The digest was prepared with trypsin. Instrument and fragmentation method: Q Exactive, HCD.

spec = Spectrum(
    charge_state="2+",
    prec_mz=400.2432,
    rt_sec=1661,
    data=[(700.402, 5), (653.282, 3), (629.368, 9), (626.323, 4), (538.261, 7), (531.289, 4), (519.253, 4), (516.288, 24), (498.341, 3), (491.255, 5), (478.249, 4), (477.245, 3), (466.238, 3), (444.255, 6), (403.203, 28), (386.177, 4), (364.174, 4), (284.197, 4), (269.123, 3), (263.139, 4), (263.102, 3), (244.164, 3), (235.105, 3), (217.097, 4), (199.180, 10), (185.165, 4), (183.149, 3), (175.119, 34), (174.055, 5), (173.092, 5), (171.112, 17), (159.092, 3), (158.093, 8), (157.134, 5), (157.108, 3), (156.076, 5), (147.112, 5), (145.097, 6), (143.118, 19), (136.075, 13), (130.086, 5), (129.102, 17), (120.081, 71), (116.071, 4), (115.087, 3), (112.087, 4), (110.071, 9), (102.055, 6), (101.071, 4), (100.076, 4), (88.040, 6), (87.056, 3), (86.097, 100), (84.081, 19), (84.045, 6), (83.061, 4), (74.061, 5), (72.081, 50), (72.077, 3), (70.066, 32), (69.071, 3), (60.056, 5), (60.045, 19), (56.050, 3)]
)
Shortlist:
1) VAIIGGNR - probable, 90%
2) VAILGGNR - outside chance, 10%
Matched intensity: 46%
Bond coverage: 5 of 7
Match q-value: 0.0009
Precursor neutral mass: 798.472 Da
Order not fixed by the main ion series: G5-N7
Peak annotations for the leading candidate: 175.119: y1 | 403.203: y4 | 516.288: y5 | 629.368: y6 | 700.402: y7 | 171.112: b2 | 284.197: b3 | 157.108: y1-H2O | 158.093: y1-NH3 | 386.177: y4-NH3 | 143.118: a2 | 72.081: immonium V | 86.097: immonium L/I | 87.056: immonium N | 112.087: immonium R-NH3